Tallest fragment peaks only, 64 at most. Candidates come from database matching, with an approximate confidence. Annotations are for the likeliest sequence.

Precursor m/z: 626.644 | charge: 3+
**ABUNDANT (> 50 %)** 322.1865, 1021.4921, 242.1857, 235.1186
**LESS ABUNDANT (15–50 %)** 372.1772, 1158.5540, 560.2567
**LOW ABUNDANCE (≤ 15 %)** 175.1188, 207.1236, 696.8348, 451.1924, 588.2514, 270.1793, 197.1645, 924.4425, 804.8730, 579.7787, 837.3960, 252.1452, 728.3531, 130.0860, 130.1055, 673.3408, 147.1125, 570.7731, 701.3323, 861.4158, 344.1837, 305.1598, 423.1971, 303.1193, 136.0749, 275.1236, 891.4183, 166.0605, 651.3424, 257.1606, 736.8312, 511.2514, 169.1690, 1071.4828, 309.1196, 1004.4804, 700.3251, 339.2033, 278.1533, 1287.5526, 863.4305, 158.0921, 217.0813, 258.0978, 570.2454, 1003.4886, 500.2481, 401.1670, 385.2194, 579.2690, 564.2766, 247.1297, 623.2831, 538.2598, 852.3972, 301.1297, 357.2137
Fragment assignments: 175.1188 -> y1 +R, 322.1865 -> y2 +F, 538.2598 -> y4 +TD, 651.3424 -> y5 +L, 837.3960 -> y7 +GE, 924.4425 -> y8 +S, 1021.4921 -> y9 +P, 511.2514 -> y9++, 1158.5540 -> y10 +H, 579.7787 -> y10++, 696.8348 -> y12++ +PH, 804.8730 -> y14++ +SE, 861.4158 -> y15++ +L, 270.1793 -> b2 +[+57.0215]-VL, 357.2137 -> b3 +S, 852.3972 -> b15++, 158.0921 -> y1-NH3, 305.1598 -> y2-NH3, 1003.4886 -> y9-H2O, 1004.4804 -> y9-NH3, 570.7731 -> y10-H2O++, 339.2033 -> b3-H2O, 242.1857 -> a2, 207.1236 -> PH-CO internal, 217.0813 -> SE internal, 235.1186 -> PH internal, 247.1297 -> HH-CO internal, 275.1236 -> HH internal, 344.1837 -> ELT internal, 372.1772 -> PHH internal, 451.1924 -> SEPH internal
Call: [+57.0215]-VLSEPHHPSGELTDFR
Conf.: highly likely, 85%
Alternative assignments: another sequence or form (less likely, 15%)
PTMs: carbamidomethylation on the N-terminus
Molecular formula: C82H124N24O27
Theoretical neutral mass: 1876.9068 Da
Explained intensity: 74%
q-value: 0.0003
Protein: Acylphosphatase (yccX, P0AB66)
Residues: 75-90
Organism: Escherichia coli
Order taken from the database: P5-H6, G10-E11, T13-D14

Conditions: The sample material stems from Escherichia coli. Digest: trypsin. Instrument = Q Exactive; fragmentation = HCD.